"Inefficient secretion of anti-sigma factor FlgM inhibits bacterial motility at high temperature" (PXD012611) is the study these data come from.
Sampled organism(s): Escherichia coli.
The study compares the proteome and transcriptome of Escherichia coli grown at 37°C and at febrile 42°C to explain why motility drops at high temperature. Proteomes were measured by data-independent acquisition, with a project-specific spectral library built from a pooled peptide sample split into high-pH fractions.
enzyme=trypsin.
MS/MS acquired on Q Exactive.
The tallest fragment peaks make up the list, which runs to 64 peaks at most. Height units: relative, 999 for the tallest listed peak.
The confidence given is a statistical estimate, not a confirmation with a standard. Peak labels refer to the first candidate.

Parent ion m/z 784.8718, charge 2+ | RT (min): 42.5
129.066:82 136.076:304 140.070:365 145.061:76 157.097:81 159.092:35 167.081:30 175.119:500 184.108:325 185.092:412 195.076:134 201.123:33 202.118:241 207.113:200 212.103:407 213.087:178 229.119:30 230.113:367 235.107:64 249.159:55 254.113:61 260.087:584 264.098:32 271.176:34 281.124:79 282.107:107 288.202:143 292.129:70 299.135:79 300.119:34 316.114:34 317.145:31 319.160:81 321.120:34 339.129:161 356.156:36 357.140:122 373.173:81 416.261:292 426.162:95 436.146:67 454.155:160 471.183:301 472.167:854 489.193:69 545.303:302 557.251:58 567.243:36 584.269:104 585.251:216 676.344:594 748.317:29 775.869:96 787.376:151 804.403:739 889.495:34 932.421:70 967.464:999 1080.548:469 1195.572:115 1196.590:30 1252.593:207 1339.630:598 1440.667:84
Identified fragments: y1 = 175.119, y2 = 288.202, y3 = 416.261, y4 = 545.303, y5 = 676.344, y6 = 804.403, y7 = 967.464, y8 = 1080.548, y9 = 1195.572, y10 = 1252.593, y11 = 1339.630, y12 = 1440.667, b2 = 230.113, b3 = 317.145, b5 = 489.193, y2-17 = 271.176, y6-17 = 787.376, b2-18 = 212.103, b2-17 = 213.087, b3-18 = 299.135, b3-17 = 300.119, b4-18 = 356.156, b4-17 = 357.140, b5-18 = 471.183, b5-17 = 472.167, b6-18 = 584.269, b6-17 = 585.251, b7-17 = 748.317, a2 = 202.118, precursor-18^2+ = 775.869, internal-SG = 145.061, internal-DL-28 = 201.123, internal-DL = 229.119, internal-SGD = 260.087, internal-YQ = 292.129, internal-SGDL = 373.173, immonium Y = 136.076
Peptide: QTSGDLYQMEQIR
Confidence in the match: very high
Close rivals: none found
Modified residues: none | Elemental formula: C65H105N19O24S | Calculated mass: 1567.7301 Da | Mass error: -0.6 ppm | Share of listed intensity explained: 77% | Measured neutral mass: 1567.729 Da | Order taken from the database: none